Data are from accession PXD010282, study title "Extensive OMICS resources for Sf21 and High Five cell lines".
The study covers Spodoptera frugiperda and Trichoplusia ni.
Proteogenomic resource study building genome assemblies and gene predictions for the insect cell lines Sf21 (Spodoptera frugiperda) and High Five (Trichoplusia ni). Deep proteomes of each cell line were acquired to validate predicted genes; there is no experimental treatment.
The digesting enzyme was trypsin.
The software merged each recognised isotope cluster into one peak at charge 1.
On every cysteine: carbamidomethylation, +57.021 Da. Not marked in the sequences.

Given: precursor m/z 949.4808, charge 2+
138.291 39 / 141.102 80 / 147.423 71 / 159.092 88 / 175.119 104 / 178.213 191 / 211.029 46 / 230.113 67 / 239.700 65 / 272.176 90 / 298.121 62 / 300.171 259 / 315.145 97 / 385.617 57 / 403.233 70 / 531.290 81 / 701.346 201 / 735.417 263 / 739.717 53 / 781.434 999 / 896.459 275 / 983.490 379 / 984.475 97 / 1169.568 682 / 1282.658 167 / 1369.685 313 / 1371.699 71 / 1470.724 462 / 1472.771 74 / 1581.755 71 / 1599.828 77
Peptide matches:
- IWQTSLWSN(deam)HIQVER 99%
Calculated mass: 1896.9482 Da
Bond coverage: 11 of 14
Stretches of unproven order: I1-W2, H10-I11, V13-E14
Peak labels: 175.119 -> y1; 403.233 -> y3; 531.290 -> y4; 781.434 -> y6; 896.459 -> y7; 983.490 -> y8; 1169.568 -> y9; 1282.658 -> y10; 1369.685 -> y11; 1470.724 -> y12; 300.171 -> b2; 1581.755 -> y13-NH3; 272.176 -> a2; 230.113 -> internal-QT; 315.145 -> internal-WQ; 159.092 -> immonium W